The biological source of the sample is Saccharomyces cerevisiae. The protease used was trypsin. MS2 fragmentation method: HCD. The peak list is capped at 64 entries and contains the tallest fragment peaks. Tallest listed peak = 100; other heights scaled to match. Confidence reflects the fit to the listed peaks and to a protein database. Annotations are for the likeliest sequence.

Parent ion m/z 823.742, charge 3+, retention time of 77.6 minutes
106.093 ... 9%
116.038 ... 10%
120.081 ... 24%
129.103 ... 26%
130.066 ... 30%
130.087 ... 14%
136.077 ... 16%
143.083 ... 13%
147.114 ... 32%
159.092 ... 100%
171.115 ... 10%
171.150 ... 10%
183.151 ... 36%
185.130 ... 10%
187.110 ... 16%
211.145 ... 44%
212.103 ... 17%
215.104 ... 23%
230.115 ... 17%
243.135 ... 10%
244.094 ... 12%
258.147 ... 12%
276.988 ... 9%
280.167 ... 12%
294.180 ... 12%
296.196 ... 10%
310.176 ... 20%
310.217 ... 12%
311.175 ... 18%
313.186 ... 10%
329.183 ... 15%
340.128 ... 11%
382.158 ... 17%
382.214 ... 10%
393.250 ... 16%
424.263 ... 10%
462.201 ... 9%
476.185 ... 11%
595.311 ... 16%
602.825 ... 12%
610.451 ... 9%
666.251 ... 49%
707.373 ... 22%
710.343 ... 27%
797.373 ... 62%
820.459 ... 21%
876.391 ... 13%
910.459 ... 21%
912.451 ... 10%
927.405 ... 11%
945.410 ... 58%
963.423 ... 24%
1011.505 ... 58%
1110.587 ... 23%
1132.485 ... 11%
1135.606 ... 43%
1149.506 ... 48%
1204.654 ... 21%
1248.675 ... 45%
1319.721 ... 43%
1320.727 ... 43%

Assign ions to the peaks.
147.114: y1 +K, 310.176: y2 +Y, 595.311: y5 +GEV, 710.343: y6 +N(+0.98), 797.373: y7 +S, 910.459: y8 +L, 1011.505: y9 +T, 1110.587: y10 +V, 1320.727: y12 +PL, 340.128: b3 +HSD, 666.251: b6 +PND, 382.158: b7^2+ +P, 876.391: b8 +L, 963.423: b9 +S, 1149.506: b10 +W, 129.103: y1-H2O, 130.087: y1-NH3, 945.410: b9-H2O, 1132.485: b10-NH3, 183.151: PL-CO internal, 211.145: PL internal, 212.103: PN internal, 310.217: PLV internal, 136.077: imm Y, 159.092: imm W

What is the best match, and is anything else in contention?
{"HSDPNDPLSWPLVTLSN(+0.98)GEVYK": 0.99}